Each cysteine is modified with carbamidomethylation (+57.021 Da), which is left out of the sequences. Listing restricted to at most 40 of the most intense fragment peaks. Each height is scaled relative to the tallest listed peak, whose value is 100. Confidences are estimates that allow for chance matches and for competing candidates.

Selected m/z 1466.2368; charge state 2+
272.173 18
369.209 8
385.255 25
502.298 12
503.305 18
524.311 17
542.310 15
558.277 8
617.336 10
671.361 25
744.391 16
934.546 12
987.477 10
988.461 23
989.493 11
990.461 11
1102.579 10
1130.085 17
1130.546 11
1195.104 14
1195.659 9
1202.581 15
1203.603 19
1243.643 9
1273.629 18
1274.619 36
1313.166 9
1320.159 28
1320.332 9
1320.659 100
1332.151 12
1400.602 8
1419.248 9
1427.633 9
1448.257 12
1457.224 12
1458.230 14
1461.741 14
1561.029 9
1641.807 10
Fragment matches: 272.173 y2 +PR; 385.255 y3 +L; 988.461 y8; 1202.581 y10 +TL; 1273.629 y11 +A; 744.391 b7; 1130.546 b10 +EQE; 1243.643 b11 +I; 1641.807 b15-NH3; 1457.224 precursor-H2O(2+)
Best candidate: VMVDSLVEQEIQTSVATLDETEELPR (good, 90%)
Taxon: Homo sapiens
Order not shown by the fragments: V1-V7, E8-E10, Q12-V15, T17-L18, D19-E23, P25-R26

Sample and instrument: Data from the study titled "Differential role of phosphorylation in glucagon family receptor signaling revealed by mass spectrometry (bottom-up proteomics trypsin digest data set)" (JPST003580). Sample: Homo sapiens. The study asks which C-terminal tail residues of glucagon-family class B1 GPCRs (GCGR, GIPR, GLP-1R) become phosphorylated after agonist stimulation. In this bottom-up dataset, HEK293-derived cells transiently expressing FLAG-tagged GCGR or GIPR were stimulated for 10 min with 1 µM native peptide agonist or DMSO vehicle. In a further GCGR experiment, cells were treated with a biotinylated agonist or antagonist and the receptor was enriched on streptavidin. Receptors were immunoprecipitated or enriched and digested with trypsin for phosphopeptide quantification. Conditions of this sample: strain: FreeStyle 293-F; material: cells; treatment: biotinylated GCGR antagonist; dose: 1 µM; time: 10 min. Enzyme used for proteolysis: trypsin.